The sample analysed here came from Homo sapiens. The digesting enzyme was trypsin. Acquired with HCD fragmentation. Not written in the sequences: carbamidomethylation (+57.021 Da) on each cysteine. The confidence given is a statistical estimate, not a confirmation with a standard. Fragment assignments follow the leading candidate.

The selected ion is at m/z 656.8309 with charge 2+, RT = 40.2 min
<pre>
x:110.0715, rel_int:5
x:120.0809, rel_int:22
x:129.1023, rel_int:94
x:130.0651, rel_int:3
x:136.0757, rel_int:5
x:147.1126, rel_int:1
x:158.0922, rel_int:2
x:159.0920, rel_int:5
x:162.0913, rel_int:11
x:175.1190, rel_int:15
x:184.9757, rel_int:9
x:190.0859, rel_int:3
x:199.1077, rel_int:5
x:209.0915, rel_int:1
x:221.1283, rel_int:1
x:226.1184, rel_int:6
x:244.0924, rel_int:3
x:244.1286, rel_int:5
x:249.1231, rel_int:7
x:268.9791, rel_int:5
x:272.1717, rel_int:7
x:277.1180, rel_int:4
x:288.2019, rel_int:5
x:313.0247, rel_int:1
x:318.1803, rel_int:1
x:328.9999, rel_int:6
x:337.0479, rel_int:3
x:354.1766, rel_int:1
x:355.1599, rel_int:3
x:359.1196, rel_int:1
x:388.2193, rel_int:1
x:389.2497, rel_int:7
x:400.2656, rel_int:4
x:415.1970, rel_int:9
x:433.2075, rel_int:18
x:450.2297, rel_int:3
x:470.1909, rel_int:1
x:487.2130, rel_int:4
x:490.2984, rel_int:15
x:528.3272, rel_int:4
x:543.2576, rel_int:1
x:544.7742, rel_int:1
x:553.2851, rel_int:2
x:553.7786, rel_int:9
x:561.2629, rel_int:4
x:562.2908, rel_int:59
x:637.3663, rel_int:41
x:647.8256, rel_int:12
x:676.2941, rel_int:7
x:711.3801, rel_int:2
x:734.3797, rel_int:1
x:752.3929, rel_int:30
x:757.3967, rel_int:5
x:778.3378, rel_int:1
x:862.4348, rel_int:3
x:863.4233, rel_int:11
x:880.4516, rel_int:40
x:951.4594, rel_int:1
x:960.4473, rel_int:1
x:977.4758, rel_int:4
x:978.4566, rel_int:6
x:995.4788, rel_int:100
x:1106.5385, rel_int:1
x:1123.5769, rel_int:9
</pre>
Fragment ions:
y1 175.1190
y2 288.2019
y3 389.2497
y4 490.2984
y5 637.3663
y6 752.3929
y7 880.4516
y8 995.4788
y9 1123.5769
y9 2+ 562.2908
b1 190.0859
b2 318.1803
b3 433.2075
b4 561.2629
b5 676.2941
y1-NH3 158.0922
y6-H2O 734.3797
y7-H2O 862.4348
y7-NH3 863.4233
y8-H2O 977.4758
y8-NH3 978.4566
y9-NH3 1106.5385
y9-H2O 2+ 553.2851
y9-NH3 2+ 553.7786
b3-H2O 415.1970
b4-H2O 543.2576
a1 162.0913
precursor-H2O 2+ 647.8256
FT-CO internal 221.1283
DQ internal 244.0924
KD internal 244.1286
FT internal 249.1231
DQD internal 359.1196
KDQD internal 487.2130
imm(F) 120.0809
Possible identities: {"[Acetyl]-FKDQDFTTLR": 0.99}
Modified residues: acetylation on the N-terminus
Chemical formula: C59H89N15O19
Theoretical neutral mass: 1311.6459 Da
Error: +1.0 ppm
Intensity explained: 71%
Cleavages seen: 9 of 9
Organism: Homo sapiens
Neutral mass: 1311.647 Da